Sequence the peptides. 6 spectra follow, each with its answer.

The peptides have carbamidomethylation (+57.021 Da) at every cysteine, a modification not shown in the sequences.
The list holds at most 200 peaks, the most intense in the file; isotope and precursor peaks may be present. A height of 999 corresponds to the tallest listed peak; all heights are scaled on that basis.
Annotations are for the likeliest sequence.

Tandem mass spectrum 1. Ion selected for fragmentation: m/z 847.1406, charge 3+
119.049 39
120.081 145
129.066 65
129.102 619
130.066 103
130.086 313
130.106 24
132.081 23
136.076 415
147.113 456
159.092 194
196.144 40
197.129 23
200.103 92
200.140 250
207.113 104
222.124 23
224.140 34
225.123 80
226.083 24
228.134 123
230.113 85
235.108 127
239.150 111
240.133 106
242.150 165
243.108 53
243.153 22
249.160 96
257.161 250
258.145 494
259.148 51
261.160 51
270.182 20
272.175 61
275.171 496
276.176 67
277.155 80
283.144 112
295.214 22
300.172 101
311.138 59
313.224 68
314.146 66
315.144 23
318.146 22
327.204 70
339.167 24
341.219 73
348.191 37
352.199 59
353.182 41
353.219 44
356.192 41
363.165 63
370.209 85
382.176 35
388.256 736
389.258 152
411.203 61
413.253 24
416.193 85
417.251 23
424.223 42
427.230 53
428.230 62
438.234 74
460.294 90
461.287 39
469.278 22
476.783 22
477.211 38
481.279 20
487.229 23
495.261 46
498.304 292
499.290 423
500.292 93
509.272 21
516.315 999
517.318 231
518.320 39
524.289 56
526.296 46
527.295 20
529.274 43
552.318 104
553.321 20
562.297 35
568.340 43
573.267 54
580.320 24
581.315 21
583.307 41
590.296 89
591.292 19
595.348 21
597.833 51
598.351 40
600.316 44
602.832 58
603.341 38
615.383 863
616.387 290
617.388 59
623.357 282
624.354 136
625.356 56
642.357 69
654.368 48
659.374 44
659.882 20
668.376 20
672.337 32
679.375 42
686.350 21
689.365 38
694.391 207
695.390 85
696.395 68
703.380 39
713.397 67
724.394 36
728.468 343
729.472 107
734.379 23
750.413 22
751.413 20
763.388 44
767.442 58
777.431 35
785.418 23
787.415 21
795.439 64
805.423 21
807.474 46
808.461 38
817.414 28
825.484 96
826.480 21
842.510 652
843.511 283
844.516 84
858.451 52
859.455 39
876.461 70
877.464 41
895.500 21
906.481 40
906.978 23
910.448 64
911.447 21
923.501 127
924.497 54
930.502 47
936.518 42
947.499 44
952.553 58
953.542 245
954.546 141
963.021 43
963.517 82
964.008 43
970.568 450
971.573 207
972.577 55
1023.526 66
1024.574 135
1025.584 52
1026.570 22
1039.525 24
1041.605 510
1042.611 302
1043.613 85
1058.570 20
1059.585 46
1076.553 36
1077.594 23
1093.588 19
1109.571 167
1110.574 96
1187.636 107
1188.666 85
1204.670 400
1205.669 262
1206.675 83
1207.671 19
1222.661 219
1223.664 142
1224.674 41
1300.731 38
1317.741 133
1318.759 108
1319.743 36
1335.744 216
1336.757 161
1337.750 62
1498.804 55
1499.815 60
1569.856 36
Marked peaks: 147.113 = y1, 275.171 = y2, 388.256 = y3, 516.315 = y4, 615.383 = y5, 728.468 = y6, 842.510 = y7, 970.568 = y8, 1041.605 = y9, 1204.670 = y10, 602.832 = y10²⁺, 659.374 = y11²⁺, 200.140 = b2, 313.224 = b3, 460.294 = b4, 623.357 = b5, 694.391 = b6, 795.439 = b7, 923.501 = b8, 1109.571 = b9, 1222.661 = b10, 1335.744 = b11, 668.376 = b11²⁺, 1498.804 = b12, 1569.856 = b13, 906.481 = b15²⁺, 963.021 = b16²⁺, 129.102 = y1-H2O, 130.086 = y1-NH3, 257.161 = y2-H2O, 258.145 = y2-NH3, 498.304 = y4-H2O, 499.290 = y4-NH3, 598.351 = y5-NH3, 825.484 = y7-NH3, 953.542 = y8-NH3, 1024.574 = y9-NH3, 1187.636 = y10-NH3, 1300.731 = y11-NH3, 295.214 = b3-H2O, 777.431 = b7-H2O, 767.442 = a7, 895.500 = a8, 200.103 = int AQ, 207.113 = int YA-CO, 228.134 = int NL, 230.113 = int TQ, 235.108 = int YA, 242.150 = int QI, 243.108 = int QN, 249.160 = int LY-CO, 261.160 = int IF, 272.175 = int WL-CO, 277.155 = int LY, 283.144 = int FY-CO, 300.172 = int WL, 311.138 = int FY, 314.146 = int AQN, 315.144 = int QW, 327.204 = int NLV, 341.219 = int LVQ, 348.191 = int LYA, 356.192 = int QNL, 363.165 = int YAQ, 370.209 = int QIQ, 382.176 = int FYA, 389.258 = int KIF, 413.253 = int WLL, 416.193 = int TQW, 424.223 = int IFY, 427.230 = int AQNL, 428.230 = int QWL, 469.278 = int VQIQ, 477.211 = int YAQN, 487.229 = int ATQW, 495.261 = int IFYA, 529.274 = int TQWL, 552.318 = int KIFY, 120.081 = immonium F, 136.076 = immonium Y, 159.092 = immonium W, 130.106 = y1-H2O+i, 243.153 = int QI+i, 259.148 = y2-NH3+i, 276.176 = y2+i, 500.292 = y4-NH3+i, 517.318 = y4+i, 518.320 = y4+2i, 553.321 = int KIFY+i, 616.387 = y5+i, 617.388 = y5+2i, 695.390 = b6+i, 696.395 = b6+2i, 729.472 = y6+i, 826.480 = y7-NH3+i, 843.511 = y7+i, 844.516 = y7+2i, 906.978 = b15²⁺+i, 924.497 = b8+i, 954.546 = y8-NH3+i, 963.517 = b16²⁺+i, 971.573 = y8+i, 972.577 = y8+2i, 1025.584 = y9-NH3+i, 1042.611 = y9+i, 1043.613 = y9+2i, 1110.574 = b9+i, 1205.669 = y10+i, 1206.675 = y10+2i, 1207.671 = y10+3i, 1223.664 = b10+i, 1224.674 = b10+2i, 1336.757 = b11+i, 1337.750 = b11+2i, 1499.815 = b12+i
Candidate sequences:
* AKIFYATQWLLYAQNLVQIQK (prob. 0.99)
Molecular formula: C122H187N29O30
Protein's organism: Homo sapiens
Stretches of unproven order: A1-K2

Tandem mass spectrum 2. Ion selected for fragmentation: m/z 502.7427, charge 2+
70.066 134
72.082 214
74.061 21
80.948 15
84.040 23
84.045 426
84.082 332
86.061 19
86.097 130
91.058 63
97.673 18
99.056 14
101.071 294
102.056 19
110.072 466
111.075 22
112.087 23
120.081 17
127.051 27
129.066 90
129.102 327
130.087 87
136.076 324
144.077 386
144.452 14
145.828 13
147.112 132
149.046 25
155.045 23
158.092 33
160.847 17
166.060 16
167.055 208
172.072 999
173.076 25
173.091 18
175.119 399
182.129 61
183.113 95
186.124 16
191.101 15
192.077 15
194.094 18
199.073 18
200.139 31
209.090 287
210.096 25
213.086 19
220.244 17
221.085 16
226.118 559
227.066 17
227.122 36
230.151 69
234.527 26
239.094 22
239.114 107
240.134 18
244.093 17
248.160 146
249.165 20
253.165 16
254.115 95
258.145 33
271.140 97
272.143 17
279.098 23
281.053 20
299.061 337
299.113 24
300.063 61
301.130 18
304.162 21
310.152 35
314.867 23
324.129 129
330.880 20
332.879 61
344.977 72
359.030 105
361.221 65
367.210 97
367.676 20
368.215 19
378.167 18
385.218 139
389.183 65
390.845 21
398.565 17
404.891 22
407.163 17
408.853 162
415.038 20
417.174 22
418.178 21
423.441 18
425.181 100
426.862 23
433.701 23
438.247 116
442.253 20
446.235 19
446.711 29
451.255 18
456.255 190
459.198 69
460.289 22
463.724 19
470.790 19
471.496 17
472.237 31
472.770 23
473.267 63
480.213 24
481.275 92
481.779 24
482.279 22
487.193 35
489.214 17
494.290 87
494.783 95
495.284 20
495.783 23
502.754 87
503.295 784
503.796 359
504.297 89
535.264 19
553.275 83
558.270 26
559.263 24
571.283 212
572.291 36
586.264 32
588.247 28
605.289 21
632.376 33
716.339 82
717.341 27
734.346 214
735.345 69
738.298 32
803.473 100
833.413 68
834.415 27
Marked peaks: 147.112 = y1, 248.160 = y2, 385.218 = y3, 456.255 = y4, 571.283 = y5, 734.346 = y6, 367.676 = y6²⁺, 833.413 = y7, 172.072 = b1, 271.140 = b2, 129.102 = y1-H2O, 130.087 = y1-NH3, 230.151 = y2-H2O, 367.210 = y3-H2O, 438.247 = y4-H2O, 553.275 = y5-H2O, 716.339 = y6-H2O, 254.115 = b2-NH3, 417.174 = b3-NH3, 144.077 = a1, 239.114 = int HT, 279.098 = int YD, 310.152 = int AHT, 324.129 = int DAH, 378.167 = int VYD, 425.181 = int DAHT, 487.193 = int YDAH, 72.082 = immonium V, 74.061 = immonium T, 84.045 = immonium Q-NH3, 84.082 = immonium K-NH3, 101.071 = immonium Q, 110.072 = immonium H, 136.076 = immonium Y, 111.075 = immonium H+i, 173.076 = b1+i, 249.165 = y2+i, 272.143 = b2+i, 368.215 = y3-H2O+i, 572.291 = y5+i, 717.341 = y6-H2O+i, 735.345 = y6+i, 834.415 = y7+i
Candidate sequences:
* (+43.01)-QVYDAHTK (prob. 0.99)
Molecular formula: C43H65N13O15
Protein's organism: Homo sapiens
Stretches of unproven order: none

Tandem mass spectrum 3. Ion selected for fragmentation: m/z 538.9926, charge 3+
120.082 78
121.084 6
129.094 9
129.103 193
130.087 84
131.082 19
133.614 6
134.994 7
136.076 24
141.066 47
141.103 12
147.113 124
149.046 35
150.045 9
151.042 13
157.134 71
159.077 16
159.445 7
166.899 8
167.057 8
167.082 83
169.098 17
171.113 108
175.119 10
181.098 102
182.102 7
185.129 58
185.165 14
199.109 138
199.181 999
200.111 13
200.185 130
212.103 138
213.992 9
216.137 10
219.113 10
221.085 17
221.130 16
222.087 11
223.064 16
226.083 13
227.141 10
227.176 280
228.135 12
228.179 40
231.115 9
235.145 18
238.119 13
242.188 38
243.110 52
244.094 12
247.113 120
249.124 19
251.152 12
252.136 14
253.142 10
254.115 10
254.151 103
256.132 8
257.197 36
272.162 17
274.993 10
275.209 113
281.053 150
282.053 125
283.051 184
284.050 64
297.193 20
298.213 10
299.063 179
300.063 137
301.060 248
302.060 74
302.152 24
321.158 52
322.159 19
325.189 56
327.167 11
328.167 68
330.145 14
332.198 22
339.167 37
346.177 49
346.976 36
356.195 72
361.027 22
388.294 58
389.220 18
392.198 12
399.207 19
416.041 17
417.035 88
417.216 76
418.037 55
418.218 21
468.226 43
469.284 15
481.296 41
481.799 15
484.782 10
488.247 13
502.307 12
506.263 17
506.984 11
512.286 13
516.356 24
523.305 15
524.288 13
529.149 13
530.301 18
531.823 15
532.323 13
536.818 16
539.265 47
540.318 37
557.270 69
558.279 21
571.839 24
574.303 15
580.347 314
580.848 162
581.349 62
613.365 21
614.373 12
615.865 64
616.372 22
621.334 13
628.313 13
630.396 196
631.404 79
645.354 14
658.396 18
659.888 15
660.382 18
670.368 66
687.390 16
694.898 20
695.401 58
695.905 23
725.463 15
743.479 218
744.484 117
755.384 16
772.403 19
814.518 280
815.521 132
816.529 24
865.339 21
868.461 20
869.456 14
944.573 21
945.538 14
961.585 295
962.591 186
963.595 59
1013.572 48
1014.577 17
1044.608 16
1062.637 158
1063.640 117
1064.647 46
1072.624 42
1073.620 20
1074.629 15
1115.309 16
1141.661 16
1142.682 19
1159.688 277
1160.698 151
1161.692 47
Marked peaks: 147.113 = y1, 275.209 = y2, 388.294 = y3, 516.356 = y4, 630.396 = y5, 743.479 = y6, 814.518 = y7, 961.585 = y8, 481.296 = y8²⁺, 1062.637 = y9, 531.823 = y9²⁺, 1159.688 = y10, 580.347 = y10²⁺, 615.865 = y11²⁺, 694.898 = y13²⁺, 227.176 = b2, 298.213 = b3, 129.103 = y1-H2O, 130.087 = y1-NH3, 257.197 = y2-H2O, 613.365 = y5-NH3, 523.305 = y9-NH3²⁺, 571.839 = y10-NH3²⁺, 199.181 = a2, 131.082 = int AS-CO, 141.066 = int AS-H2O, 141.103 = int AP-CO, 157.134 = int LA-CO, 159.077 = int AS, 169.098 = int AP, 171.113 = int PT-CO, 181.098 = int PT-H2O, 185.129 = int LA, 199.109 = int PT, 219.113 = int FA, 221.130 = int TF-CO, 228.135 = int LN, 231.115 = int TF-H2O, 238.119 = int SAP-H2O, 242.188 = int LK, 243.110 = int NQ, 249.124 = int TF, 254.151 = int LAS-H2O, 256.132 = int SAP, 272.162 = int LAS, 327.167 = int ASAP, 328.167 = int PTF-H2O, 332.198 = int FAL, 346.177 = int PTF, 356.195 = int LNQ, 417.216 = int APTF, 530.301 = int PTFAL, 120.082 = immonium F, 121.084 = immonium F+i, 182.102 = int PT-H2O+i, 200.111 = int PT+i, 200.185 = a2+i, 228.179 = b2+i, 418.218 = int APTF+i, 481.799 = y8²⁺+i, 532.323 = y9²⁺+i, 580.848 = y10²⁺+i, 581.349 = y10²⁺+2i, 614.373 = y5-NH3+i, 616.372 = y11²⁺+i, 631.404 = y5+i, 744.484 = y6+i, 815.521 = y7+i, 816.529 = y7+2i, 962.591 = y8+i, 963.595 = y8+2i, 1063.640 = y9+i, 1064.647 = y9+2i, 1160.698 = y10+i, 1161.692 = y10+2i
Candidate sequences:
* ILASAPTFALNQLKK (prob. 0.99)
Molecular formula: C75H127N19O20
Protein's organism: Homo sapiens
Stretches of unproven order: none

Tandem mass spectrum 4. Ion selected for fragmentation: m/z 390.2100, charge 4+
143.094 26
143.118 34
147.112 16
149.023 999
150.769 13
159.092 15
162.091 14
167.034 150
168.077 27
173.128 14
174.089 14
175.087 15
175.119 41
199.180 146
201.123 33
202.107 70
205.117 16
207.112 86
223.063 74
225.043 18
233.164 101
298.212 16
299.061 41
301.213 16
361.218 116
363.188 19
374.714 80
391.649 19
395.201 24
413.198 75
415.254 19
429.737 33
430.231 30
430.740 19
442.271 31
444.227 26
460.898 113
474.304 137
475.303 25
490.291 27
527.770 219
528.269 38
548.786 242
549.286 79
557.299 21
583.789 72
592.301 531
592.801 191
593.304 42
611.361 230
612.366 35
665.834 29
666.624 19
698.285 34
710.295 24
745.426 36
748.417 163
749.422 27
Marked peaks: 175.119 = y1, 361.218 = y3, 474.304 = y4, 611.361 = y5, 748.417 = y6, 374.714 = y6²⁺, 548.786 = y9²⁺, 592.301 = y10²⁺, 395.201 = y10³⁺, 665.834 = y11²⁺, 444.227 = y11³⁺, 429.737 = y7-H2O²⁺, 430.231 = y7-NH3²⁺, 583.789 = y10-NH3²⁺, 199.180 = a2, 173.128 = int LS-CO, 201.123 = int LS, 475.303 = y4+i, 549.286 = y9²⁺+i, 592.801 = y10²⁺+i, 593.304 = y10²⁺+2i, 612.366 = y5+i, 749.422 = y6+i
Candidate sequences:
* LLFSGYQHHLSVR via the M+1 peak (prob. 0.85)
Molecular formula: C72H109N21O18
Protein's organism: Homo sapiens
Stretches of unproven order: G5-Q7, S11-V12

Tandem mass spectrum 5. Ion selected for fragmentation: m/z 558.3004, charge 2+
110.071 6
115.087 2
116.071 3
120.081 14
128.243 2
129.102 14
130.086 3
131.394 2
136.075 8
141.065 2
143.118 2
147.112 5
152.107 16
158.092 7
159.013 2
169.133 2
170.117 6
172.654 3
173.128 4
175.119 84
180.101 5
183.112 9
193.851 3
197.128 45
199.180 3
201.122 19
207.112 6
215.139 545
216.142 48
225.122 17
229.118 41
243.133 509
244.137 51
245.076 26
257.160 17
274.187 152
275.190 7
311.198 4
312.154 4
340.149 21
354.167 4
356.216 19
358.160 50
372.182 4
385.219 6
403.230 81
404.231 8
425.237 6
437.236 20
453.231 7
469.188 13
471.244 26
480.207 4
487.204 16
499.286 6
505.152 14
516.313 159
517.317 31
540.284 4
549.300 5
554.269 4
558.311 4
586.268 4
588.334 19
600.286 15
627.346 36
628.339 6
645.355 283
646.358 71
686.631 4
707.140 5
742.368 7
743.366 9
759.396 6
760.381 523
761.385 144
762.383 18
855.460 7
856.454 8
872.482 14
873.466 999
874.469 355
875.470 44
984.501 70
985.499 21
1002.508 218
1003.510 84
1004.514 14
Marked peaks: 175.119 = y1, 274.187 = y2, 403.230 = y3, 516.313 = y4, 645.355 = y5, 760.381 = y6, 873.466 = y7, 437.236 = y7²⁺, 1002.508 = y8, 243.133 = b2, 356.216 = b3, 471.244 = b4, 600.286 = b5, 158.092 = y1-NH3, 257.160 = y2-NH3, 385.219 = y3-H2O, 499.286 = y4-NH3, 627.346 = y5-H2O, 742.368 = y6-H2O, 372.182 = y6-NH3²⁺, 855.460 = y7-H2O, 984.501 = y8-H2O, 225.122 = b2-H2O, 453.231 = b4-H2O, 215.139 = a2, 549.300 = prec-H2O²⁺, 201.122 = int LD-CO, 229.118 = int LD, 245.076 = int DQ(+0.98), 340.149 = int ELD-H2O, 358.160 = int ELD, 487.204 = int ELDQ(+0.98), 216.142 = a2+i, 244.137 = b2+i, 275.190 = y2+i, 404.231 = y3+i, 517.317 = y4+i, 646.358 = y5+i, 761.385 = y6+i, 762.383 = y6+2i, 874.469 = y7+i, 875.470 = y7+2i, 985.499 = y8-H2O+i, 1003.510 = y8+i, 1004.514 = y8+2i
Candidate sequences:
* LELDQ(+0.98)LEVR (prob. 0.99)
Molecular formula: C48H82N12O18
Protein's organism: Homo sapiens
Stretches of unproven order: none

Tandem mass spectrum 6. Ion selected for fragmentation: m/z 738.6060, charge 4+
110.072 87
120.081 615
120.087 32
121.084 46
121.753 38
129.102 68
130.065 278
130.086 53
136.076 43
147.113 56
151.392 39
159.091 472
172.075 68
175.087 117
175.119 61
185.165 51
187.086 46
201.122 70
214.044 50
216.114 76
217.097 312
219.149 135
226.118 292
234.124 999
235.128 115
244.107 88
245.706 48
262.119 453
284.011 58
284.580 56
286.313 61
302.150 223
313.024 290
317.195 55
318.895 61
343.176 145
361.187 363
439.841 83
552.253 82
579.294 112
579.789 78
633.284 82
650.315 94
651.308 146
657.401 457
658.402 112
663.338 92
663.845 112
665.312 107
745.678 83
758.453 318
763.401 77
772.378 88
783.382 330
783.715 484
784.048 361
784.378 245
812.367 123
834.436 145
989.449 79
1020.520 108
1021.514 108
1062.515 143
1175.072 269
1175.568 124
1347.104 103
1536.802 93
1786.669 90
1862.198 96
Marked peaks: 147.113 = y1, 650.315 = y5, 763.401 = y6, 834.436 = y7, 1020.520 = y8, 579.294 = y9²⁺, 663.338 = y11²⁺, 783.382 = y20³⁺, 262.119 = b2, 361.187 = b3, 129.102 = y1-H2O, 130.086 = y1-NH3, 633.284 = y5-NH3, 244.107 = b2-H2O, 343.176 = b3-H2O, 812.367 = b7-NH3, 234.124 = a2, 201.122 = int LS, 226.118 = int PQ, 110.072 = immonium H, 120.081 = immonium F, 159.091 = immonium W, 121.084 = immonium F+i, 235.128 = a2+i, 663.845 = y11²⁺+i, 783.715 = y20³⁺+i, 784.048 = y20³⁺+2i, 784.378 = y20³⁺+3i
Candidate sequences:
* NFVGWPQFSSHQPNPAHWALSTWEK (prob. 0.90)
Molecular formula: C139H187N37O36
Protein's organism: Homo sapiens
Stretches of unproven order: N1-F2, G4-W5, P6-N14, P15-A16, S21-E24

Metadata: The biological material was derived from Homo sapiens. Enzyme used for proteolysis: trypsin. Note that fragmentation was by HCD.